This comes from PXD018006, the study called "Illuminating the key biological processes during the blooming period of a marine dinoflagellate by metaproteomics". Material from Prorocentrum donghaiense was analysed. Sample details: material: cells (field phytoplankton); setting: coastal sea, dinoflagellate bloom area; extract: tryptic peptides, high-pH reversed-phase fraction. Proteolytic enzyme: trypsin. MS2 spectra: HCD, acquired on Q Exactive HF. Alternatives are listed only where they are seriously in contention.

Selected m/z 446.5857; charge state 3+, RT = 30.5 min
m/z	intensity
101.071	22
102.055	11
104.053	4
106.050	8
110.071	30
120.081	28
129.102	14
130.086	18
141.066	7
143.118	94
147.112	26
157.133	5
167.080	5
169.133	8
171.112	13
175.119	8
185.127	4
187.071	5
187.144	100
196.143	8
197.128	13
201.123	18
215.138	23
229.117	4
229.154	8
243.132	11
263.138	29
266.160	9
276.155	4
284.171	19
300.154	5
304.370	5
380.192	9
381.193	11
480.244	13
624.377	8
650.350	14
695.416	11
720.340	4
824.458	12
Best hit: TLADIEAIQVHK
Probability: 0.99
Could also be: none close
Molecular formula: C59H100N16O19
Mass error: +0.2 ppm
Share of listed intensity explained: 57%
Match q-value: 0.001
Measured neutral mass: 1336.735 Da
Order not fixed by the main ion series: T1-L2, A3-I5, I8-V10
Assignments: 101.071 (imm(Q)) | 102.055 (imm(E)) | 110.071 (imm(H)) | 129.102 (y1-H2O) | 130.086 (y1-NH3) | 147.112 (y1) | 157.133 (int(LA-CO)) | 185.127 (int(LA)) | 187.071 (int(AD)) | 187.144 (a2) | 197.128 (b2-H2O) | 201.123 (int(DI-CO)) | 215.138 (b2) | 229.117 (int(DI)) | 243.132 (int(IE)) | 266.160 (y2-H2O) | 284.171 (y2) | 300.154 (int(LAD)) | 624.377 (y5) | 695.416 (y6) | 824.458 (y7)